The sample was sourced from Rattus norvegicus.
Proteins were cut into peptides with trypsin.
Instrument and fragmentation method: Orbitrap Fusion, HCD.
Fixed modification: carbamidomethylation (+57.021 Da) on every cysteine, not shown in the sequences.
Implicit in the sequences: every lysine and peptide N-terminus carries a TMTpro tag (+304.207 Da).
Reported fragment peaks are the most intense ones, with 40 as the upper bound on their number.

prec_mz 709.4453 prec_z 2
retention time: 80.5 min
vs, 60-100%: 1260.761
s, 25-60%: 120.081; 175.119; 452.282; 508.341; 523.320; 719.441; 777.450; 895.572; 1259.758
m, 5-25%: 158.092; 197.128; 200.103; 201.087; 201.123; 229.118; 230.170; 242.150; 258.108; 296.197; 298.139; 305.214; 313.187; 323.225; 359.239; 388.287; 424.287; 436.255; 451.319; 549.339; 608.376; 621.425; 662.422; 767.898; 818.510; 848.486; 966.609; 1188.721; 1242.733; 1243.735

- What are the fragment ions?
  175.119 y1, 359.239 y3, 895.572 y8, 966.609 y9, 452.282 b1, 523.320 b2, 719.441 b4, 818.510 b5, 158.092 y1-NH3, 424.287 a1, 296.197 int(PVV), 313.187 int(LQA), 608.376 int(PVVLQA), 120.081 imm. F, 305.214 intact tag

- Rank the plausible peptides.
  1. FAPVVLQALR | almost certain

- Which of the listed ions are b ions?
  b1, b2, b4 and b5.

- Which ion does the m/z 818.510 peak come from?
  Ion b5 is the peak at m/z 818.510: the first 5 residues (FAPVV), charge 1+.

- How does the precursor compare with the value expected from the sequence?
  The m/z calculates to 709.4462, so the error is -1.2 ppm.

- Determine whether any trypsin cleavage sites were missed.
  No missed cleavages.